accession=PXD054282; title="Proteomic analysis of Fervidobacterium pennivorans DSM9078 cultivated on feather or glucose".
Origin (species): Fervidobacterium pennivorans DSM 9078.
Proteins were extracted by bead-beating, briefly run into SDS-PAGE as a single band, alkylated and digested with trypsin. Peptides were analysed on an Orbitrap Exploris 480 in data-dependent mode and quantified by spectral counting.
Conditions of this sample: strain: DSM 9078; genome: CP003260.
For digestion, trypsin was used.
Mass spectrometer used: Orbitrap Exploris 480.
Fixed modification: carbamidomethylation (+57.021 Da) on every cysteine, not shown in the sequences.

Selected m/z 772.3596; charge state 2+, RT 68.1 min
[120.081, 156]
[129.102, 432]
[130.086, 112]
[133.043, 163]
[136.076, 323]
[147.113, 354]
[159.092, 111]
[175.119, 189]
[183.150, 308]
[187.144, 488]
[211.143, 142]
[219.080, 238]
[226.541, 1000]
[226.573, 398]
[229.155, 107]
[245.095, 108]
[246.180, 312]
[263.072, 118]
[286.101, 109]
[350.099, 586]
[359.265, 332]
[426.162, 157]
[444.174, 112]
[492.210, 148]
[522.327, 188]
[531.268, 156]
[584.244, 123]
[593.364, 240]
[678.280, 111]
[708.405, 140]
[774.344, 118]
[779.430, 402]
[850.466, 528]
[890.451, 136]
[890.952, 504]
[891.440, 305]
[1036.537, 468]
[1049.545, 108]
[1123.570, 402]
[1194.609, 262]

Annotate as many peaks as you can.
- 350.099: b3
- 850.466: y8
- 1036.537: y9
- 129.102: y1-H2O
- 1123.570: y10
- 779.430: y7
- 147.113: y1
- 359.265: y3
- 136.076: imm. Y
- 246.180: y2
- 1194.609: y11
- 593.364: y5
- 219.080: M(ox)A internal
- 522.327: y4
- 444.174: b5-CH4SO
- 130.086: y1-NH3
- 159.092: imm. W
- 286.101: b3-CH4SO
- 229.155: y2-NH3

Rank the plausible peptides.
SDM(ox)ASWAADAYIVK (0.99)